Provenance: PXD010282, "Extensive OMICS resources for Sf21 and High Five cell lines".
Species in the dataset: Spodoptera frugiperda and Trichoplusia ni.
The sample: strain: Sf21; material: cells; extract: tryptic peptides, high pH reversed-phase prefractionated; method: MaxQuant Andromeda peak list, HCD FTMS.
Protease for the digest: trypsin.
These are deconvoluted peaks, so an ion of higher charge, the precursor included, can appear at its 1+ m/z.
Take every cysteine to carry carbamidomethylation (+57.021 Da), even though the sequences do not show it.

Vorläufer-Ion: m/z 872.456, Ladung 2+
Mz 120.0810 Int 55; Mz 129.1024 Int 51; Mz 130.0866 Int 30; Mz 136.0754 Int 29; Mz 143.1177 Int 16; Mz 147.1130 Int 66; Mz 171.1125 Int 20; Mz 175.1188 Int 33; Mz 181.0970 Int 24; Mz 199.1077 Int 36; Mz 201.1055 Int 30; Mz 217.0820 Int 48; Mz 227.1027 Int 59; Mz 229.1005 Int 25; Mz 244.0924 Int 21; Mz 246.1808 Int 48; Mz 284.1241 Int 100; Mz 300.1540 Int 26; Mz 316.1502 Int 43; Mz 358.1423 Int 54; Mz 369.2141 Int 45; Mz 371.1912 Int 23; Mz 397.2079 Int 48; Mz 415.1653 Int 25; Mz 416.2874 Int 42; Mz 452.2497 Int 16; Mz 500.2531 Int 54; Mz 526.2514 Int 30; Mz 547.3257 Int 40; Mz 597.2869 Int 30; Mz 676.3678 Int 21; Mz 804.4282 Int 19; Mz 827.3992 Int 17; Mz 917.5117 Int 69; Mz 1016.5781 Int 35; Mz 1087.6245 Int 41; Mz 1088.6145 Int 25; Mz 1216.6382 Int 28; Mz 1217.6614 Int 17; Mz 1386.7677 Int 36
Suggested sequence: MPEGLEAVLQEMGIVK, 99%
Molecular formula: C76H130N18O24S2 | Share of listed intensity explained: 70% | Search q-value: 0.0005
Fragment assignments: {"129.10": "y1-18", "130.09": "y1-17", "143.12": "int. GL-28", "147.11": "y1", "171.11": "int. GL", "199.11": "int. PE-28", "201.11": "a2", "227.10": "int. PE", "229.10": "b2", "246.18": "y2", "284.12": "int. PEG", "300.15": "int. EGL", "358.14": "b3", "371.19": "int. LQE", "397.21": "int. PEGL", "415.17": "b4", "416.29": "y4", "526.25": "int. PEGLE", "547.33": "y5", "597.29": "int. PEGLEA", "676.37": "y6", "804.43": "y7", "827.40": "b8", "917.51": "y8", "1016.58": "y9", "1087.62": "y10", "1386.77": "y13"}